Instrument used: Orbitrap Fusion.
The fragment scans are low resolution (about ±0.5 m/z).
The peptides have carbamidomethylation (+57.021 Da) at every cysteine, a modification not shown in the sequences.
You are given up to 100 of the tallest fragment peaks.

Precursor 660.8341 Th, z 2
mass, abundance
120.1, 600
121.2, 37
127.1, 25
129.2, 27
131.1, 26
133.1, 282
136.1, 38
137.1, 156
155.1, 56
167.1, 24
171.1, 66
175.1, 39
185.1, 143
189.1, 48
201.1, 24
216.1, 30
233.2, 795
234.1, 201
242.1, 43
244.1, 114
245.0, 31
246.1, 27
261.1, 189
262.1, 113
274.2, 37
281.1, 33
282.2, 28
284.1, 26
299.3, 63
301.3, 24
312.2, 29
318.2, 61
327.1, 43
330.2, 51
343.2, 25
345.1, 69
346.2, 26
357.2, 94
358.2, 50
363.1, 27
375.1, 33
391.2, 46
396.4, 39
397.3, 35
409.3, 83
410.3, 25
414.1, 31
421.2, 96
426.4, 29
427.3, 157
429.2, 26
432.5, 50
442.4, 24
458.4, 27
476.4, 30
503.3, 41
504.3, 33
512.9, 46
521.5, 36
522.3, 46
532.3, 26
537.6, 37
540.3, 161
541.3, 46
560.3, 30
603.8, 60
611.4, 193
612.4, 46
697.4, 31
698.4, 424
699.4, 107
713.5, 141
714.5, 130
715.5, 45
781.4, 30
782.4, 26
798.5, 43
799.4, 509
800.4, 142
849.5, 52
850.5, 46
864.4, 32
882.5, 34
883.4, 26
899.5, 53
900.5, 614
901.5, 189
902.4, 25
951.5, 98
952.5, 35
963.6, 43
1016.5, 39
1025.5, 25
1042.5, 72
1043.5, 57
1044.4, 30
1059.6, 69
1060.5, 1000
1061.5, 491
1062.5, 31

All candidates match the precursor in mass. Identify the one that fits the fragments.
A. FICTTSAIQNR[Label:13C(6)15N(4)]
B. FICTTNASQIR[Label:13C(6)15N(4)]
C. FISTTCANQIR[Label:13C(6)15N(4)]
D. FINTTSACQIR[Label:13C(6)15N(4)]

A (FICTTSAIQNR[Label:13C(6)15N(4)]).

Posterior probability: 0.99
Explained peaks:
185.1: y1
233.2: a2
261.1: b2
281.1: y2-18
299.3: y2
409.3: y3-18
421.2: b3
427.3: y3
540.3: y4
541.3: y4 isotope
611.4: y5
612.4: y5 isotope
698.4: y6
699.4: y6 isotope
799.4: y7
800.4: y7 isotope
882.5: y8-18
900.5: y8
901.5: y8 isotope
1042.5: y9-18
1060.5: y9
1061.5: y9 isotope